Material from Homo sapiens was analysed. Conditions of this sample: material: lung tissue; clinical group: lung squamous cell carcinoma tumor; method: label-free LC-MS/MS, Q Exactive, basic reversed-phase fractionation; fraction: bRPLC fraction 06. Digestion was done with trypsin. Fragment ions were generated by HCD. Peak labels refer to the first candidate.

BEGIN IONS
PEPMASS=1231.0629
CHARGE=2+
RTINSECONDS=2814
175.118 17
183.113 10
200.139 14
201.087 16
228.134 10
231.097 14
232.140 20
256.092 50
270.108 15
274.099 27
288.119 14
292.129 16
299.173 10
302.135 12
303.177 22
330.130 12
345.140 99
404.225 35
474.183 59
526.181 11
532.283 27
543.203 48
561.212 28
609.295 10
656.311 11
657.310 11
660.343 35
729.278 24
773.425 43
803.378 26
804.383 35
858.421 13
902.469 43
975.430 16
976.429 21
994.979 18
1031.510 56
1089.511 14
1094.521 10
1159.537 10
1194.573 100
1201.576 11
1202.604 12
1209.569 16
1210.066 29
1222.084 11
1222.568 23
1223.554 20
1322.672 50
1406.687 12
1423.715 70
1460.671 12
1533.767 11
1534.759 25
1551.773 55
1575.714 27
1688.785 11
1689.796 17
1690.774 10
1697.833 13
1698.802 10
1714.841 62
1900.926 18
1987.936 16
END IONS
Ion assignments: 175.118 y1, 201.087 EA internal, 232.140 y2, 256.092 b2-H2O, 270.108 AES-H2O internal, 288.119 AES internal, 292.129 YQ internal, 303.177 y3, 330.130 EAE internal, 345.140 b3, 404.225 y4, 474.183 b4, 532.283 y5, 543.203 b5-H2O, 561.212 b5, 660.343 y6, 729.278 b6-H2O, 773.425 y7, 902.469 y8, 1031.510 y9, 1094.521 y18 2+, 1194.573 y10, 1322.672 y11, 1406.687 y12-NH3, 1423.715 y12, 1533.767 y13-H2O, 1534.759 y13-NH3, 1551.773 y13, 1714.841 y14, 1900.926 y15, 1987.936 y16
Suggested sequence: (carb)-TEAESWYQTKYEELQQTAGR (0.99)
Mods: carbamylation on the N-terminus | Error: -3.3 ppm | Protein's organism: Homo sapiens | Neutral mass: 2460.111 Da